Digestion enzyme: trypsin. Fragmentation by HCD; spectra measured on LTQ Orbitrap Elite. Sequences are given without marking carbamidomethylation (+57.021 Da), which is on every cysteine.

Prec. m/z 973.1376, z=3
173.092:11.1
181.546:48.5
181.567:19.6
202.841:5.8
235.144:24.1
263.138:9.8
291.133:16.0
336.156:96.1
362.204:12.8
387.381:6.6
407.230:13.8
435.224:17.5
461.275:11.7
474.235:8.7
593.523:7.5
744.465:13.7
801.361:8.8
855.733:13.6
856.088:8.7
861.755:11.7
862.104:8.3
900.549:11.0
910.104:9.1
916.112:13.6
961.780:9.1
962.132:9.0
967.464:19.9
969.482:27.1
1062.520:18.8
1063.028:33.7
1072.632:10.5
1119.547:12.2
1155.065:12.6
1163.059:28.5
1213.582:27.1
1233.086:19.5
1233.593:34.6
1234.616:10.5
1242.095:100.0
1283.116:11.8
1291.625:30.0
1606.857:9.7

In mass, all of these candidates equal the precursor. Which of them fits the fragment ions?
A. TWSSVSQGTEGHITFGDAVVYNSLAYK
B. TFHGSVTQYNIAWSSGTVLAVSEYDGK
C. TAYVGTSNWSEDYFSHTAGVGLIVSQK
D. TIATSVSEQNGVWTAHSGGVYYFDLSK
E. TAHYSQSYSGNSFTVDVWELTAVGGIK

C; TAYVGTSNWSEDYFSHTAGVGLIVSQK. Ion matches (b and y): 0 for A, 0 for B, 16 for C, 1 for D and 1 for E.

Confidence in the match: 0.99
Peak labels: 1242.10 [y23++], 336.16 [b3], 1233.59 [y23-NH3++], 1063.03 [y19++ M+1], 1291.63 [y24++], 1163.06 [y21++], 969.48 [y18++], 1213.58 [y22++], 235.14 [YV-CO internal], 967.46 [prec-NH3+++], 1233.09 [y23-H2O++], 1062.52 [y19++], 435.22 [b4], 407.23 [a4], 744.47 [y7], 362.20 [y3], 1119.55 [y20++], 1283.12 [y24-NH3++], 461.28 [y4], 173.09 [b2], 900.55 [y9], 1072.63 [y11], 263.14 [YV internal], 1606.86 [y15], 474.24 [b5-H2O]